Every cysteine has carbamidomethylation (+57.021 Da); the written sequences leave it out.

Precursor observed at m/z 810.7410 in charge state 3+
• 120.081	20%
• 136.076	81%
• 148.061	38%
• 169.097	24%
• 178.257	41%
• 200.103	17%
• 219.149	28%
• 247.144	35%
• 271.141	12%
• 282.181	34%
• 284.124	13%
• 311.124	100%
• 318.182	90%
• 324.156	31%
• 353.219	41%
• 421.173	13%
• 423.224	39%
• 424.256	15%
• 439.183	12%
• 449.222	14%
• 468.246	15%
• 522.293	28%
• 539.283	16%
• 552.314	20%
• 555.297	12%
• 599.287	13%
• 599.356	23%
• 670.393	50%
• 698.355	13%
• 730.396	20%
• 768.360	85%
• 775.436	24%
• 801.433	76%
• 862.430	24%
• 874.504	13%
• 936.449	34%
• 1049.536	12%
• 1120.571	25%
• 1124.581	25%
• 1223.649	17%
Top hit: FVAMPALAPPEVVMDPALAAQYE
Confidence in the match: 0.99
Mods: none | Elemental formula: C112H172N24O32S2 | Precursor error: +0.0 ppm | Explained intensity: 70% | Bond coverage: 11 of 22 | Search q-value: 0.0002 | Protein: GTP-binding nuclear protein Ran (RAN, P62826) | Protein's organism: Homo sapiens | Stretches of unproven order: F1-V2, P5-L7, P9-E11, V13-D15, P16-A20
Interpreted peaks: 120.081 immonium F; 136.076 immonium Y; 148.061 y1; 169.097 internal-PA; 200.103 internal-AQ; 219.149 a2; 247.144 b2; 271.141 internal-AAQ; 282.181 internal-PAL; 284.124 internal-DPA; 311.124 y2; 318.182 b3; 324.156 internal-PPE; 353.219 internal-PALA; 421.173 y3-H2O; 423.224 internal-PPEV; 424.256 internal-PALAA; 439.183 y3; 449.222 b4; 522.293 internal-PPEVV; 552.314 internal-PALAAQ; 730.396 b7; 801.433 b8; 862.430 y8; 1124.581 b11; 1223.649 b12

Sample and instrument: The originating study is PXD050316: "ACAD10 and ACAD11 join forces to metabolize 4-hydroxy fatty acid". Origin (species): Homo sapiens. Experimental condition: material: cell lysate affinity pull-down; extract: anti-HA pull-down. The sample was digested using Glu-C. Recorded with HCD fragmentation (instrument: Orbitrap Fusion Lumos).